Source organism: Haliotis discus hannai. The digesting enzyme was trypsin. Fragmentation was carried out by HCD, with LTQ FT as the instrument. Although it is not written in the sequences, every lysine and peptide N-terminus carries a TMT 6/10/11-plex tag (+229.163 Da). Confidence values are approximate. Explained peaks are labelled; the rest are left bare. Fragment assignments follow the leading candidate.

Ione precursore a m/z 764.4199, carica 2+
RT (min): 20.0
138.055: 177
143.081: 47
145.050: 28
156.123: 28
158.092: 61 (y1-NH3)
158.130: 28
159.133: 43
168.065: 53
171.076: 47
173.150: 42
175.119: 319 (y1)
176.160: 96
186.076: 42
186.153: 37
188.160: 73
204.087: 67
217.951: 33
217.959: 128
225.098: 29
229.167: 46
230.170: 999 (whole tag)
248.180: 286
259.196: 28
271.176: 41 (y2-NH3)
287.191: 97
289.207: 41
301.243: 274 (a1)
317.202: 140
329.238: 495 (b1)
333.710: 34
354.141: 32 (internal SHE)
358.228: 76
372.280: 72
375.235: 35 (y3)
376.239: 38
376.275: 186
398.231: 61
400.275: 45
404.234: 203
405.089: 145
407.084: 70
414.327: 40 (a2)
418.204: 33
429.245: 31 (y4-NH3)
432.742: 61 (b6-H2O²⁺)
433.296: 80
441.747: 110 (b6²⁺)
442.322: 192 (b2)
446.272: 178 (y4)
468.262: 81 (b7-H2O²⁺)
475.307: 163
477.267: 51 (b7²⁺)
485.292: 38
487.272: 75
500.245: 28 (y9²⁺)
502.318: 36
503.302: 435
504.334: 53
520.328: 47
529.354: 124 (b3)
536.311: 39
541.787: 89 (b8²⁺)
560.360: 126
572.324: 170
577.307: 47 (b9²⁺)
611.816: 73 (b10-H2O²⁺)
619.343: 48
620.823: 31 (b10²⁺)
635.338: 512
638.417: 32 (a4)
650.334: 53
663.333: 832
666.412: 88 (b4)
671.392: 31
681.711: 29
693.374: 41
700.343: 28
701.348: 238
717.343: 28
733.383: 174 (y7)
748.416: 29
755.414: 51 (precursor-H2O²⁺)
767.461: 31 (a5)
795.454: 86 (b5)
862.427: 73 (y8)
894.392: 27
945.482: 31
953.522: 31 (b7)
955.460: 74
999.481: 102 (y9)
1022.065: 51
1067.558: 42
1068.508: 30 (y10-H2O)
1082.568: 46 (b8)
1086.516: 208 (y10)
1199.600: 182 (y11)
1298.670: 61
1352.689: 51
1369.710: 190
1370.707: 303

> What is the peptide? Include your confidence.
* VISHESAEASLR: secure

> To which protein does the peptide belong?
Paramyosin (A0A286QYA2), residues 104 to 115.

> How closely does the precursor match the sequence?
That is an error of -0.2 ppm, since the calculated m/z is 764.4201.